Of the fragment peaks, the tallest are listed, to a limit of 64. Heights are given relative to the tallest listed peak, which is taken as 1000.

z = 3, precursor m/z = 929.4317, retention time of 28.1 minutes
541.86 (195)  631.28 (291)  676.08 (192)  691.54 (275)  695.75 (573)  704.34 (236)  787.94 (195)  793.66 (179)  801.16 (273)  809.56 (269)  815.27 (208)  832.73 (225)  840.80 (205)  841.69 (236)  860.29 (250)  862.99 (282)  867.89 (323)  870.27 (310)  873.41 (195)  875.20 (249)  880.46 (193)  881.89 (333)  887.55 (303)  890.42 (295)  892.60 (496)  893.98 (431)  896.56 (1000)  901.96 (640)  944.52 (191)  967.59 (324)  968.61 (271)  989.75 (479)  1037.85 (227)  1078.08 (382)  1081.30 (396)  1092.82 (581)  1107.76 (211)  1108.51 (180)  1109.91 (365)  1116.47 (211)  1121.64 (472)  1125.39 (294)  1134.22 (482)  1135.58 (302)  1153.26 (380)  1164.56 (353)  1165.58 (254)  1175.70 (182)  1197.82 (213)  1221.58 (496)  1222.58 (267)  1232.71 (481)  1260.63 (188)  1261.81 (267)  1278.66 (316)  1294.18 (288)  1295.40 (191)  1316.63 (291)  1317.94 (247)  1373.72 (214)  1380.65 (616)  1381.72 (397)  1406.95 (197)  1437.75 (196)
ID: LSGSHSSGSSGYGGK[Carbamidomethyl]PSTQASSSDM[Oxidation]IIK - outside chance; else LSGSH[Carbamidomethyl]SSGSSGYGGKPSTQASSSDM[Oxidation]IIK - outside chance; else [Carbamidomethyl]-LSGSHSSGSSGYGGKPSTQASSSDM[Oxidation]IIK - outside chance
Peaks accounted for, taking the likeliest candidate:
y15 3+: 541.86
y7: 809.56
y16 2+: 840.80
y26 3+: 862.99
b10: 887.55
y8: 896.56
b11: 944.52
y9: 967.59
b21 2+: 989.75
y20 2+: 1037.85
y22 2+: 1109.91
b24 2+: 1134.22
y23 2+: 1153.26
b13: 1164.56
b13 M+1: 1165.58
b14 or y24 2+: 1221.58
y13: 1380.65
y13 M+1: 1381.72

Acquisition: Taxonomy: Drosophila melanogaster. Sample details: strain: S2; material: cells, immunoprecipitated gel band. The protease used was trypsin. Precursors were fragmented using CID; instrument: LTQ Orbitrap Elite. MS2 resolution: low (0.5 m/z tolerance).